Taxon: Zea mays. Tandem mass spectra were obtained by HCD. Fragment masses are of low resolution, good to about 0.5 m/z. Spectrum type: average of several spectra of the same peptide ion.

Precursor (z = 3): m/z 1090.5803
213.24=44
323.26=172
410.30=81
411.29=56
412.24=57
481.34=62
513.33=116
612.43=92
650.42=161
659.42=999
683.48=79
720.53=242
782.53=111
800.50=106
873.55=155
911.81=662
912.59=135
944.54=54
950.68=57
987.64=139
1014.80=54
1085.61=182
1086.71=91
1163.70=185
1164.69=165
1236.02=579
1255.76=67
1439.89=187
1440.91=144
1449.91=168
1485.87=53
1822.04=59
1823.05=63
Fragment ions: 659.42 = y6; 873.55 = y8; 1085.61 = y10; 1255.76 = y12; 1439.89 = y14; 720.53 = y14++; 1822.04 = y18; 911.81 = y18++; 1236.02 = y24++; 800.50 = b9; 410.30 = b5-H2O; 481.34 = b6-H2O; 782.53 = b9-H2O; 1086.71 = y10 isotope; 1440.91 = y14 isotope; 1823.05 = y18 isotope
Matches: {"VVASAATEAPPKPTQPPTSPSGIVLVDPSEAQK": "possible"}